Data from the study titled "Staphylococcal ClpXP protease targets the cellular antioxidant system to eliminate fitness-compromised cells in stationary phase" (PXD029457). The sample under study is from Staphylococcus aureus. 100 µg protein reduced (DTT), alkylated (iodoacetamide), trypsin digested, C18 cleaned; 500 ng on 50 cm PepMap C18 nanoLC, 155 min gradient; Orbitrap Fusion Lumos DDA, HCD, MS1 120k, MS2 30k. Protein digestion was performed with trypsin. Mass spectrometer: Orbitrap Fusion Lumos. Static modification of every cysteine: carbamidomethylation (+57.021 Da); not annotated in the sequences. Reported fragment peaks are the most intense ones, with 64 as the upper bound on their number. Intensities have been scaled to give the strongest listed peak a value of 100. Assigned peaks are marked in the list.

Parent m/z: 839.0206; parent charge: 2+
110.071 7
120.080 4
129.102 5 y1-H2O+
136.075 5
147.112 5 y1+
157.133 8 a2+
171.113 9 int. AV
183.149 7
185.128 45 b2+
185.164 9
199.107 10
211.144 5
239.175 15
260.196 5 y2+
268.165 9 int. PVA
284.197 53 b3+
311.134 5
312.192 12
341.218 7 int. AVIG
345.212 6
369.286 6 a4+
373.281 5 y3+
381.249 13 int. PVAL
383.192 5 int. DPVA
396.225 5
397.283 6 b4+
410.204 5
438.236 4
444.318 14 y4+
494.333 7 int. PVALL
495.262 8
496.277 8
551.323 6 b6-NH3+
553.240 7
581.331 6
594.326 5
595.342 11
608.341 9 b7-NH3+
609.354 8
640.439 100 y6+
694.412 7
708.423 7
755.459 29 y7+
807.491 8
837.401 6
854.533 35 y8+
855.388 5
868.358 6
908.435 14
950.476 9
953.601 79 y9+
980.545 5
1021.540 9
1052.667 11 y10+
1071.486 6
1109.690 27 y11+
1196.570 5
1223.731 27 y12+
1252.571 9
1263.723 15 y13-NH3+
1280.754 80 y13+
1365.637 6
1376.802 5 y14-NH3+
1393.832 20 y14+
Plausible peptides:
#1 LAVIGNGVVVDPVALLK - 99%
PTMs: none
Elemental formula: C78H137N19O21
Calculated monoisotopic mass: 1676.0236 Da
Intensity explained: 72%
Bond coverage: 14 of 16
Protein: Adenylosuccinate synthetase (purA, P65884)
Residues: 65-81
Measured neutral mass: 1676.027 Da